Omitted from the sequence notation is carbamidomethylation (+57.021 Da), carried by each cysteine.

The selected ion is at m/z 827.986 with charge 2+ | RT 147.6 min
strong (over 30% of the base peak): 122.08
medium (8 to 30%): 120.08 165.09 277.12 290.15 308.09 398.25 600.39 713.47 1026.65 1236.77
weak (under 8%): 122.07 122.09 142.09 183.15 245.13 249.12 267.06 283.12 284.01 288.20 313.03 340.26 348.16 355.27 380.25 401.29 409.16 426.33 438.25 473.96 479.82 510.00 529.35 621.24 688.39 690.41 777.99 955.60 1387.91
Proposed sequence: AAFEPLAELLAQLLR
Match confidence: 99%
Next best: none
Modified residues: none | Chemical formula: C77H127N19O21 | Theoretical neutral mass: 1653.9454 Da | Explained intensity: 32% | Bond coverage: 9 of 14 | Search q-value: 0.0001 | From protein: Attractin and platelet-activating factor acetylhydrolase, putative (8053962, B7PNN7) | Observed mass: 1653.957 Da | Order not shown by the fragments: A1-F3, P5-L6, E8-L9, L14-R15
Assigned peaks: [(288.20, "y(2)+"), (401.29, "y(3)+"), (529.35, "y(4)+"), (600.39, "y(5)+"), (713.47, "y(6)+"), (955.60, "y(8)+"), (1026.65, "y(9)+"), (1236.77, "y(11)+"), (290.15, "b(3)+"), (348.16, "internal AFE"), (120.08, "imm(F)")]

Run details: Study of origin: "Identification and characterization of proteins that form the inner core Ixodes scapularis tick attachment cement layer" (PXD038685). Species in the dataset: Ixodes scapularis and Oryctolagus cuniculus. Experimental condition: extract: urea protein extract, trypsin digest. Digestion was done with trypsin. Measured on Q Exactive HF.